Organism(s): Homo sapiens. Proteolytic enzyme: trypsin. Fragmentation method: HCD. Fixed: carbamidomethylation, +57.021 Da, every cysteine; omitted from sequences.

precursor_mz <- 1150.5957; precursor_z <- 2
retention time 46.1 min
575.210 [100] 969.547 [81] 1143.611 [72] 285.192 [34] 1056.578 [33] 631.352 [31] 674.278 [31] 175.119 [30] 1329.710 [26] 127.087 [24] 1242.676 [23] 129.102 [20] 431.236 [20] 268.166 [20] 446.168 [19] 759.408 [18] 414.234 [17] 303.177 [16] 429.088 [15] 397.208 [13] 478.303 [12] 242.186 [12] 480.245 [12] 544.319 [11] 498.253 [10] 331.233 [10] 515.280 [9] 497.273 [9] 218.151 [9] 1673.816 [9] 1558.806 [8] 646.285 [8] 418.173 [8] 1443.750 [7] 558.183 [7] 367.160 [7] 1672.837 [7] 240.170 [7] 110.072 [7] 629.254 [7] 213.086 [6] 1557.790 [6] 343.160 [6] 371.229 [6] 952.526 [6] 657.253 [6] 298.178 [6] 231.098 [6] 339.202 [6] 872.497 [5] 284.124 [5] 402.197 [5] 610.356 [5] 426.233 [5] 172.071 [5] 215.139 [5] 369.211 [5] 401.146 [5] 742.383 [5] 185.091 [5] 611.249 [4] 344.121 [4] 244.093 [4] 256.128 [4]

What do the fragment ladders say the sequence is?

Converting the precursor at m/z 1150.5957 (2+) to neutral mass gives 2299.177 Da.

The y ladder begins at 19.018 (water plus a proton) and is read from the C-terminus:
y1 175.119: +156.101 = R
y2 303.177: +128.058 = Q
y3 431.236: +128.059 = Q
y4 544.319: +113.083 = L/I
y5 631.352: +87.033 = S
y6 759.408: +128.056 = Q
y7 872.497: +113.089 = L/I
y8 969.547: +97.050 = P
y9 1056.578: +87.031 = S
y10 1143.611: +87.033 = S
y11 1242.676: +99.065 = V
y12 1329.710: +87.034 = S
y13 1443.750: +114.040 = N
y14 1557.790: +114.040 = N
The last y ion falls 742.39 short of MH+, which corresponds to an unassigned stretch

Take a proton (1.007) as the start and read the b series from the N-terminus:
b2 285.192: +284.185 = a gap that may be K + R (this step gives no order)
b3 414.234: +129.042 = E
b4 515.280: +101.046 = T

Given the precursor mass, the b ion at 515.280 and the y ion at 1557.790 break bonds that are 228.12 apart: a gap that may be D + L/I, or E + V (this step gives no order)

Reading, N- to C-terminus: {284.185}ET{228.12}NNSVSSPLQSLQQR (unresolved stretches are given as masses). L is written for L/I.

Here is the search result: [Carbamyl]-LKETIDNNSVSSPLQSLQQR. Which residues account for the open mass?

The gap of 284.185 is [Carbamyl]-LK, calculated 284.185.
The gap of 228.12 is ID, calculated 228.111.
Total: 2299.177 Da calculated, 2299.177 Da from the precursor.

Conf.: 99%
Fragment assignments: 129.102: a(1), 175.119: y(1), 185.091: internal-SP, 213.086: internal-ET-18, 215.139: internal-TI, 231.098: internal-ET, 268.166: b(2)-17, 285.192: b(2), 298.178: internal-SPL, 303.177: y(2), 339.202: internal-PLQ, 343.160: internal-IDN, 344.121: internal-DNN, 397.208: b(3)-17, 414.234: b(3), 426.233: internal-SPLQ, 431.236: y(3), 497.273: b(4)-18, 498.253: b(4)-17, 515.280: b(4), 544.319: y(4), 610.356: b(5)-18, 631.352: y(5), 742.383: y(6)-17, 759.408: y(6), 872.497: y(7), 952.526: y(8)-17, 969.547: y(8), 1056.578: y(9), 1143.611: y(10), 1242.676: y(11), 1329.710: y(12), 1443.750: y(13), 1557.790: y(14), 1558.806: y(14) 13C, 1672.837: y(15)